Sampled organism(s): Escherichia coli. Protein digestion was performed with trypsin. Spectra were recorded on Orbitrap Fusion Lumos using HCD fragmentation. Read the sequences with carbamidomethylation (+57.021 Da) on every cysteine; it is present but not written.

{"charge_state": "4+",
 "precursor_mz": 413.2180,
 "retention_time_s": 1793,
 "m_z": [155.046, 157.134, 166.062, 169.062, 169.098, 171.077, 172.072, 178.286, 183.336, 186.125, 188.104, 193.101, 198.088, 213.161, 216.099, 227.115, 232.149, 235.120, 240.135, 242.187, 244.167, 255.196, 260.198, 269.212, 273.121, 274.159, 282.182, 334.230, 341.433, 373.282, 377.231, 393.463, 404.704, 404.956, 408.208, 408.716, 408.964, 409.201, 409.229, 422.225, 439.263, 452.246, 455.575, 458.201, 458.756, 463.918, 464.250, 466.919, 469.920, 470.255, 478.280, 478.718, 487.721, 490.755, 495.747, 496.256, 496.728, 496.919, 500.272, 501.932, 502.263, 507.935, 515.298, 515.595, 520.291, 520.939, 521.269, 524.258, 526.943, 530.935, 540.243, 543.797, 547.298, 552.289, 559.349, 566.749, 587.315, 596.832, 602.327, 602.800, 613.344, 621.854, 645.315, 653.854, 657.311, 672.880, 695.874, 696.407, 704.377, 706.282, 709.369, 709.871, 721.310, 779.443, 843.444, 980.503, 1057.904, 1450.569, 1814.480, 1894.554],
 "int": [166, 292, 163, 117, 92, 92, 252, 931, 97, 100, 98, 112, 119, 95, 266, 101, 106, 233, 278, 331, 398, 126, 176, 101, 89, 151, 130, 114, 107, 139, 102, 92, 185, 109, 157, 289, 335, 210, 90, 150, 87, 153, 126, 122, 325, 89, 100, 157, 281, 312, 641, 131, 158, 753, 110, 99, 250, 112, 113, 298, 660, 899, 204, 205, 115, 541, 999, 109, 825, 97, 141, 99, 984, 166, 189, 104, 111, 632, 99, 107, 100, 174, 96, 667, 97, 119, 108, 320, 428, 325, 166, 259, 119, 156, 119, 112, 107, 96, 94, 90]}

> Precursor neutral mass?
Subtract 1.00728 from the m/z and multiply the result by 4: 1648.843 Da.

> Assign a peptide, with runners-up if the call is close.
AGNTNVIHM(ox)HGELLK
Estimated confidence: confident

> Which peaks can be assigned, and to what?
{"242.187": "y(2)-H2O", "260.198": "y(2)", "273.121": "int. GNT", "373.282": "y(3)", "408.716": "parent-H2O(4+)", "408.964": "parent-NH3(4+)", "422.225": "y(7)(2+)", "458.201": "b(5)", "458.756": "y(8)-CH4SO(2+)", "469.920": "y(12)(3+)", "470.255": "y(12)(3+) isotope", "490.755": "y(8)(2+)", "507.935": "y(13)(3+)", "515.298": "y(9)-CH4SO(2+)", "526.943": "y(14)(3+)", "540.243": "b(6)-NH3", "547.298": "y(9)(2+)", "559.349": "y(5)", "596.832": "y(10)(2+)", "621.854": "y(11)-CH4SO(2+)", "653.854": "y(11)(2+)", "696.407": "y(6)", "704.377": "y(12)(2+)", "779.443": "y(7)-CH4SO", "843.444": "y(7)", "980.503": "y(8)"}

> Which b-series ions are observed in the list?
b5.

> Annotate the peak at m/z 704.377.
For m/z 704.377, the assignment is y(12)(2+): the last 12 residues (TNVIHMHGELLK), charge 2+.

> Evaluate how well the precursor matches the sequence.
The theoretical m/z is 413.2162, which gives an error of +4.5 ppm.